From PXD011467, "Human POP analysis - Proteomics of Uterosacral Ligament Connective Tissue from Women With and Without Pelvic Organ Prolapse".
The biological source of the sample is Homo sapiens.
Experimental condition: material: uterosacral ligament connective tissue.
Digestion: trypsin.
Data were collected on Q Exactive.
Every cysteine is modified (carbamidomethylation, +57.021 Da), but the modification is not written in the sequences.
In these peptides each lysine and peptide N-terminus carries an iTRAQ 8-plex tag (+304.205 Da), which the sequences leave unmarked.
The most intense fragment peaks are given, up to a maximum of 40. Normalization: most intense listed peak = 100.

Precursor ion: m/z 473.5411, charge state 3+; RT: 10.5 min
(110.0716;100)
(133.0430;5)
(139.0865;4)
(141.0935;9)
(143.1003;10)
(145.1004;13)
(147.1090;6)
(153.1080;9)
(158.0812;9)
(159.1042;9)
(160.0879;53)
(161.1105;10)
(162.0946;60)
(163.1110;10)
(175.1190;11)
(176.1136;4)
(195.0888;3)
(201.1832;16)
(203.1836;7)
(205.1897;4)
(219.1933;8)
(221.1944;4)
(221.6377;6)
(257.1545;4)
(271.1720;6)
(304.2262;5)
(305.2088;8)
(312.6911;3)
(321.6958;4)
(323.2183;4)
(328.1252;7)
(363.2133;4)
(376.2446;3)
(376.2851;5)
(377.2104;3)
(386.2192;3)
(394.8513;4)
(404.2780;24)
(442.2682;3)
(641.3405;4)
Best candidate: VHTECCHGD
Est. probability: 45%
Neutral mass: 1417.601 Da
Interpreted peaks: 110.0716 (Imm-H), 133.0430 (Imm-C(cam)), 271.1720 (b2^2), 305.2088 (whole tag), 312.6911 (b3-18^2), 321.6958 (b3^2), 328.1252 (y3), 376.2851 (a1), 377.2104 (b4-18^2), 386.2192 (b4^2), 404.2780 (b1)